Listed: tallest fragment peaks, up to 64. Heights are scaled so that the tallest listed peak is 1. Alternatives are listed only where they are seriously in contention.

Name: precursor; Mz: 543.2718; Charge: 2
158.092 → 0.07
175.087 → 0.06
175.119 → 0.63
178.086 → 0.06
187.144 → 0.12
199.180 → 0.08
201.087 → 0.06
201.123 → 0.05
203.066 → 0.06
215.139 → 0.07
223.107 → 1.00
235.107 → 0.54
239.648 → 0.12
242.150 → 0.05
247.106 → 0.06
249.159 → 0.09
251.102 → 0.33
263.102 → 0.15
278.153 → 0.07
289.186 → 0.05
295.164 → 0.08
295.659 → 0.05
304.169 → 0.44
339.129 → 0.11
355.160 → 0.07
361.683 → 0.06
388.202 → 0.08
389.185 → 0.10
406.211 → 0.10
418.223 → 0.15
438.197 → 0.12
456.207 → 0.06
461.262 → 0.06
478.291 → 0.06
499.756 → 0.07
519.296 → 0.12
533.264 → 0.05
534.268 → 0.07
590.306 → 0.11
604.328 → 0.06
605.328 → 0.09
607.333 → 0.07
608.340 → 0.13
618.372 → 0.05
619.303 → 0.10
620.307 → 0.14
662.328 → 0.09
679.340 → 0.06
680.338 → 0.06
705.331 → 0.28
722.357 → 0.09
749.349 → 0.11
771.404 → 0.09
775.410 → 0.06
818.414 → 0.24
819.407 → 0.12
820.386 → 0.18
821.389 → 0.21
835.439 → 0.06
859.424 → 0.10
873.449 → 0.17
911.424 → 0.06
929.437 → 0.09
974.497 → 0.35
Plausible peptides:
1. SYIDEFRR (confidence 0.99)
Chemical formula: C48H72N14O15
Precursor error: -1.0 ppm
Share of listed intensity explained: 45%
From protein: Histone deacetylase family protein (SPO3195, Q5LNK8)
Taxon: Ruegeria pomeroyi
Observed mass: 1084.529 Da
Residues the ladder does not order: F6-R7
Peak annotations:
175.119: y1
478.291: y3
607.333: y4
304.169: y4^2+
722.357: y5
361.683: y5^2+
835.439: y6
418.223: y6^2+
499.756: y7^2+
251.102: b2
911.424: b7
158.092: y1-NH3
461.262: y3-NH3
590.306: y4-NH3
295.164: y4-H2O^2+
295.659: y4-NH3^2+
705.331: y5-NH3
818.414: y6-NH3
223.107: a2
534.268: precursor-H2O^2+

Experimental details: Organisms in this study: Alteromonas macleodii and Ruegeria pomeroyi DSS-3. Recorded for this sample: strain: DSS-3; material: cells; medium: glucose + acetate. Digestion protease: trypsin. Source instrument: Orbitrap Fusion.